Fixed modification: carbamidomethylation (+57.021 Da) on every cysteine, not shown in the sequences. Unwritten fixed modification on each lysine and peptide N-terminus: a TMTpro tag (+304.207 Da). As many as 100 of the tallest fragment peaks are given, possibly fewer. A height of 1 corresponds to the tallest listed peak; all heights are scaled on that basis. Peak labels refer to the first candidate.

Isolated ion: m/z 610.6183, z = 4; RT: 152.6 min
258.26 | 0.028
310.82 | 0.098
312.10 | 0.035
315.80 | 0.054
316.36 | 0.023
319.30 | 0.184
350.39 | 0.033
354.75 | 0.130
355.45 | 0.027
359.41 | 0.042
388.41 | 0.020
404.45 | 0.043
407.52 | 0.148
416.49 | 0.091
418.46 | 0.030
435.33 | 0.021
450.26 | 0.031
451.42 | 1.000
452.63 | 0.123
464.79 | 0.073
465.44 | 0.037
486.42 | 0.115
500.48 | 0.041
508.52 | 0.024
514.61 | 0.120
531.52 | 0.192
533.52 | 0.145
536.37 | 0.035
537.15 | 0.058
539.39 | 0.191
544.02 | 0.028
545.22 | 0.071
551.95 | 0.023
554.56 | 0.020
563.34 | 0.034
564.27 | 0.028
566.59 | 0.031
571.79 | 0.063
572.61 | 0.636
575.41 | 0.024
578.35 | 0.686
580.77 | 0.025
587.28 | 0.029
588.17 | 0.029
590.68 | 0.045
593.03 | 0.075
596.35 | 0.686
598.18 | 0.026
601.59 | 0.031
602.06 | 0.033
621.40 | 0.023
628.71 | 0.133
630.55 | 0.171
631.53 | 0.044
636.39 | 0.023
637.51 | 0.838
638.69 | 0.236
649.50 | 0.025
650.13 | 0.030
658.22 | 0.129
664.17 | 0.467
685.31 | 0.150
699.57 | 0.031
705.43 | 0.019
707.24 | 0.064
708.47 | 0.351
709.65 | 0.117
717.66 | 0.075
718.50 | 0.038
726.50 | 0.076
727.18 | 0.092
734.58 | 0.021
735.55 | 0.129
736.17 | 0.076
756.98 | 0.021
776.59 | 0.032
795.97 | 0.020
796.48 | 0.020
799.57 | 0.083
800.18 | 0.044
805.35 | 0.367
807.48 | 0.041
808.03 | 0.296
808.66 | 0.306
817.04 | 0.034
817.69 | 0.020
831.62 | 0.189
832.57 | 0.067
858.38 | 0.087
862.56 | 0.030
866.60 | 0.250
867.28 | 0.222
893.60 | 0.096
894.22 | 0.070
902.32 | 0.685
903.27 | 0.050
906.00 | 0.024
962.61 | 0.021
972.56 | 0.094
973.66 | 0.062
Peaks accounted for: y(2) 2+ at 319.30; b(5) 2+ at 416.49; b(1) at 418.46; y(1) at 451.42; b(7) 2+ at 514.61; b(2) at 531.52; b(9) 2+ at 628.71; b(3) at 630.55; b(3) isotope at 631.53; y(2) at 637.51; y(2) isotope at 638.69; y(8) 2+ at 649.50; b(10) 2+ at 685.31; b(4)-H2O at 699.57; y(3) at 708.47; y(3) isotope at 709.65; b(4) at 717.66; b(4) isotope at 718.50; b(11) 2+ at 735.55; y(11) 2+ at 805.35; b(12)-H2O 2+ at 808.03; b(5) at 831.62; b(5) isotope at 832.57; b(13) 2+ at 866.60; b(14) 2+ at 902.32
Interpretation: LIVSNPVDILTYVAWK, probability 99%
Molecular formula: C104[13C]14H189N21[15N]4O29; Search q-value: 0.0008; Protein match: L-lactate dehydrogenase A chain (Ldha, P06151); Protein's organism: Mus musculus; Specificity: one end was not made by the enzyme; Order not shown by the fragments: P6-V7, Y12-V13

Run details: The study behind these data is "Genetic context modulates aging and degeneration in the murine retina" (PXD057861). Organism of origin: Mus musculus. Experimental condition: material: retina; mixed conditions: nine mouse strains at 4, 12 and 18 months, both sexes, plus pooled carrier channel. Enzymatic digestion was performed using trypsin. Instrument = Orbitrap Eclipse; fragmentation = CID. MS2 resolution: low (0.5 m/z tolerance).